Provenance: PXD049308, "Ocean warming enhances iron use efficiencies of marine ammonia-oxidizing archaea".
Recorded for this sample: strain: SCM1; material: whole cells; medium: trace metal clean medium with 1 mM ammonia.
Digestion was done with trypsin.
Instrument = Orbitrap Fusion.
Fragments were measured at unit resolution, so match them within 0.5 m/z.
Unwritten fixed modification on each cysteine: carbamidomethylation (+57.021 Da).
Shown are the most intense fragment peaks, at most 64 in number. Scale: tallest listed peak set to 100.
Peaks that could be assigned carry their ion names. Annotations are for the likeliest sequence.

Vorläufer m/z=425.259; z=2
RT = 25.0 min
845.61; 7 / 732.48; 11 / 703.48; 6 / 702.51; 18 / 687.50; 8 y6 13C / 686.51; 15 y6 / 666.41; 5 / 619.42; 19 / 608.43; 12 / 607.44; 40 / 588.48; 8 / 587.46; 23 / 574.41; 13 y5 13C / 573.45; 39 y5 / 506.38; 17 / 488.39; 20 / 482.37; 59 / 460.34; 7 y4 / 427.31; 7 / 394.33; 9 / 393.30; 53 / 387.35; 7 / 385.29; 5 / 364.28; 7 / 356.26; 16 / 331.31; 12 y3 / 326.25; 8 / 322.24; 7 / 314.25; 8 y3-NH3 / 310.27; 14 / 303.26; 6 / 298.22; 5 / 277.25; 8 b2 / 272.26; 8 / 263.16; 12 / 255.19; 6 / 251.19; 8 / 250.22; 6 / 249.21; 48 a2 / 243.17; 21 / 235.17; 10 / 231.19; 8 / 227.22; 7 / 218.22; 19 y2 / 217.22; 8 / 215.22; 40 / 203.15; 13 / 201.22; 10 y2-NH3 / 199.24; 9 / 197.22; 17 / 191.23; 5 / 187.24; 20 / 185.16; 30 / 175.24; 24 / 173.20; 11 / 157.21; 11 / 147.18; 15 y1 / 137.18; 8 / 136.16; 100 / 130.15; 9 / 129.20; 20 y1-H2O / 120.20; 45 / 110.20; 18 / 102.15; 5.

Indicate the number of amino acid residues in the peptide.
Peptide length = 7 residues.

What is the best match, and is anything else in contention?
YLLEIAK, probability 0.99

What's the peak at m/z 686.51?
Peak at m/z 686.51, assigned y6: the last 6 residues (LLEIAK), charge 1+.

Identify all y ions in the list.
y1, y2, y3, y4, y5 and y6.

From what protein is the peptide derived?
glucosamine-phosphate N-acetyltransferase (Nmar_0540, A9A223), residues 103 to 109.